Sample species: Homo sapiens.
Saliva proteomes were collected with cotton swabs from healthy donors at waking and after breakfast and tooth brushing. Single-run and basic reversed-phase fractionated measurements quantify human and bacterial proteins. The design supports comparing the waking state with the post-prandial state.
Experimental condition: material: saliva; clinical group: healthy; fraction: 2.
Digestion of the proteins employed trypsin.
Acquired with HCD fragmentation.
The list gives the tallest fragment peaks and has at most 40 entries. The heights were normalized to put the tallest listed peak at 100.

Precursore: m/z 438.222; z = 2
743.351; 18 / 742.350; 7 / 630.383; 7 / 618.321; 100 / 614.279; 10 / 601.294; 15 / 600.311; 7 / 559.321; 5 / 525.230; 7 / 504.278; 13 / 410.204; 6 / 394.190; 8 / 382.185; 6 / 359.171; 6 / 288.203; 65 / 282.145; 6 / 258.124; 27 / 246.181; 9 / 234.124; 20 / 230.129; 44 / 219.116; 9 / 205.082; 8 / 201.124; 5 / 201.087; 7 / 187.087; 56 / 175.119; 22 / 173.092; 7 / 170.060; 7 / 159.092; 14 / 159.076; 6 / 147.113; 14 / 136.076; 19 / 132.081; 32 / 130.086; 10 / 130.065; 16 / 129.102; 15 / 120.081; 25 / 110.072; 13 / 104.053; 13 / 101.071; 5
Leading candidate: AWNTN(+0.98)LR
Probability correct: 98%
Theoretical neutral mass: 874.4297 Da
Protein match: Ammonium transporter Rh type C (RHCG, Q9UBD6)
Measured neutral mass: 874.429 Da
Assignments:
743.351; 18 = unknown / 742.350; 7 = unknown / 630.383; 7 = unknown / 618.321; 100 = y(5) / 614.279; 10 = unknown / 601.294; 15 = y(5)-NH3 / 600.311; 7 = y(5)-H2O / 559.321; 5 = unknown / 525.230; 7 = unknown / 504.278; 13 = y(4) / 410.204; 6 = unknown / 394.190; 8 = y(6)-NH3++ / 382.185; 6 = unknown / 359.171; 6 = unknown / 288.203; 65 = y(2) / 282.145; 6 = unknown / 258.124; 27 = b(2) / 246.181; 9 = unknown / 234.124; 20 = unknown / 230.129; 44 = a(2) / 219.116; 9 = unknown / 205.082; 8 = unknown / 201.124; 5 = unknown / 201.087; 7 = unknown / 187.087; 56 = unknown / 175.119; 22 = y(1) / 173.092; 7 = unknown / 170.060; 7 = unknown / 159.092; 14 = W immonium / 159.076; 6 = unknown / 147.113; 14 = unknown / 136.076; 19 = unknown / 132.081; 32 = unknown / 130.086; 10 = unknown / 130.065; 16 = unknown / 129.102; 15 = unknown / 120.081; 25 = unknown / 110.072; 13 = unknown / 104.053; 13 = unknown / 101.071; 5 = unknown